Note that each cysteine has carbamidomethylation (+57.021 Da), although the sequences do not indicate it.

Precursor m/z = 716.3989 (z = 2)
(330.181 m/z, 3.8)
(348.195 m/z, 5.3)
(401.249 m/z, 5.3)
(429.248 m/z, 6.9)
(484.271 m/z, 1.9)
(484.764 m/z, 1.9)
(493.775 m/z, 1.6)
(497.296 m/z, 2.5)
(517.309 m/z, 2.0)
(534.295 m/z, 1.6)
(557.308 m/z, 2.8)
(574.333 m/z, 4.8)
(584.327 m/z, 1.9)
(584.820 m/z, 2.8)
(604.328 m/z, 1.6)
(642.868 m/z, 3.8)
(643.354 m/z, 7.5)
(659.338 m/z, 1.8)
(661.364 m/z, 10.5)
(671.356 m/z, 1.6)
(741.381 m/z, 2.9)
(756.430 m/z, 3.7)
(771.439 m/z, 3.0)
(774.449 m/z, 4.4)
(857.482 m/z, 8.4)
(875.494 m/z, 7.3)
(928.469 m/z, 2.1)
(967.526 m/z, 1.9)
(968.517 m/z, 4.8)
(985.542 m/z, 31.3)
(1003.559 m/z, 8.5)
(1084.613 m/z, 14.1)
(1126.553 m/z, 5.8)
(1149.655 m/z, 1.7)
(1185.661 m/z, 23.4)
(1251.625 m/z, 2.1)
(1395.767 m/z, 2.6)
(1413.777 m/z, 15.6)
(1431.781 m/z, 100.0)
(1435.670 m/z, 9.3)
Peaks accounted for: {"330.181": "b3-H2O", "348.195": "b3", "429.248": "y9++", "484.271": "y10-H2O++", "484.764": "y10-NH3++", "517.309": "y5", "534.295": "y11-NH3++", "557.308": "b5-H2O", "574.333": "y6", "584.327": "y12-H2O++", "584.820": "y12-NH3++", "642.868": "y13++", "643.354": "y7-H2O", "661.364": "y7", "756.430": "y8-H2O", "771.439": "b7", "774.449": "y8", "857.482": "y9", "967.526": "y10-H2O", "968.517": "y10-NH3", "985.542": "y10", "1084.613": "y11", "1185.661": "y12"}
Top hit: FVTVQT(-18.01)ISGTGALR
P(correct): 25%
Runners-up: none of these, probability 75%
Measured neutral mass: 1430.783 Da

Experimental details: The sample comes from Mus musculus. Brain tissue sonicated in urea/SDS lysis buffer, lipid and nucleic acid removal, pre-clearing, enrichment of azide-labelled proteins on DBCO agarose beads, digestion, desalting; nanoElute C18 25 cm, 32 min gradient, timsTOF Pro DDA-PASEF. The sample was digested using trypsin. Instrument used: timsTOF Pro.